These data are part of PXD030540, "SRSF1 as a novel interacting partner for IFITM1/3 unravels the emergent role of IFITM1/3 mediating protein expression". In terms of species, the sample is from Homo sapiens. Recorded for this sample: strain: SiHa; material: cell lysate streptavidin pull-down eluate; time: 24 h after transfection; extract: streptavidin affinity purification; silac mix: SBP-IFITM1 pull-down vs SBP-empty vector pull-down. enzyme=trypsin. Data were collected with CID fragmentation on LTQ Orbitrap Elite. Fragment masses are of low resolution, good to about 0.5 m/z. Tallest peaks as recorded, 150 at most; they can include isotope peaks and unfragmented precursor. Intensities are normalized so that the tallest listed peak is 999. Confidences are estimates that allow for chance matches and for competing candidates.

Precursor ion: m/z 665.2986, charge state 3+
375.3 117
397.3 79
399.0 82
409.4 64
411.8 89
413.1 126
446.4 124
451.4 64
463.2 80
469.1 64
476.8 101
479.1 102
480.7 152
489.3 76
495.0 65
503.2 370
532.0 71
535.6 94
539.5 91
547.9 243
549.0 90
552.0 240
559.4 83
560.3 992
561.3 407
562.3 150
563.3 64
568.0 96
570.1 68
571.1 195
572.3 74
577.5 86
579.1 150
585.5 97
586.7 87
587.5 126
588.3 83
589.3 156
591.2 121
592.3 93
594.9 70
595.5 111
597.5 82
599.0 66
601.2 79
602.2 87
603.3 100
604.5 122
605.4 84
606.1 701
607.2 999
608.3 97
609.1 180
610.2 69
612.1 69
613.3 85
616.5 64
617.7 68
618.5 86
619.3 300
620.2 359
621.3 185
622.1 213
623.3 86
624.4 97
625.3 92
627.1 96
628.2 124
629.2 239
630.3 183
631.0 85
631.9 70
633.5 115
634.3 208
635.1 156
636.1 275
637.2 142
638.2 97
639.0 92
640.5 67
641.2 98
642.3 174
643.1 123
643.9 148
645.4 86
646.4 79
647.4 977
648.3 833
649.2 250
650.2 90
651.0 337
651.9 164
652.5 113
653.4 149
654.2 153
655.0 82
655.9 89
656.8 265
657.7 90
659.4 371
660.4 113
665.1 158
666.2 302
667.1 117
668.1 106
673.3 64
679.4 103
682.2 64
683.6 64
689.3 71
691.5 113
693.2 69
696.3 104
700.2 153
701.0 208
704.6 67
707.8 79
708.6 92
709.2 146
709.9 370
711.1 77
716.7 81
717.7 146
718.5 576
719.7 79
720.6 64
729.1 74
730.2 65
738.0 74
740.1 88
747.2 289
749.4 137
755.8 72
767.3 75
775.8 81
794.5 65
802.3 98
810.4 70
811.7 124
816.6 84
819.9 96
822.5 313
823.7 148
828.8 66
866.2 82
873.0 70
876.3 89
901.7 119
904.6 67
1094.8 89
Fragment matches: y3 (489.3), b6-NH3 (601.2), prec-H2O³⁺ (659.4), y15²⁺ (810.4)
Best hit: MDQEGGGDGQKAPSFQWR
Certainty: moderate, 80%
Neutral mass: 1992.874 Da